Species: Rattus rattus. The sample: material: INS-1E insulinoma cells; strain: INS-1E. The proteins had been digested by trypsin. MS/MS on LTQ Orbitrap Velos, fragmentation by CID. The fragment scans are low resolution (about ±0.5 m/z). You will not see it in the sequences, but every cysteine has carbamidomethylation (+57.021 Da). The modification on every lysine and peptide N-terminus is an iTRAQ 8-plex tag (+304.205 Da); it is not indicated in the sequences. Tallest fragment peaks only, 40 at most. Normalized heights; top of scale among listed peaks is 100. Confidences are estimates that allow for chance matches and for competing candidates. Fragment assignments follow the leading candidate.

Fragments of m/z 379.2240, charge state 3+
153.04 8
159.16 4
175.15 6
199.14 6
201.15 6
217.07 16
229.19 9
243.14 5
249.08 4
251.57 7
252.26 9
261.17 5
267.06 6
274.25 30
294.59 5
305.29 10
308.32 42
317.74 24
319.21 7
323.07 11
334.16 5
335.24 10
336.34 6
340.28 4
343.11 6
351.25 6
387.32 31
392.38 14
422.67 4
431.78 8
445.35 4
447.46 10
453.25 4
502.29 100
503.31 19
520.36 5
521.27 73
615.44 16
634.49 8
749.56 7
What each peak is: 502.29 y4, 521.27 b2, 308.32 y5 2+, 387.32 y3, 274.25 y2, 317.74 b3 2+, 615.44 y5, 392.38 b1, 431.78 b5 2+, 634.49 b3, 749.56 b4, 175.15 y1
Putative peptide: SELDIVR
Est. probability: 0.99
Elemental formula: C42[13C]7H86N13[15N]O16
Calculated mass: 1134.6551 Da
Precursor mass error: -4.4 ppm
Matched intensity: 64%
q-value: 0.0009
Neutral mass: 1134.650 Da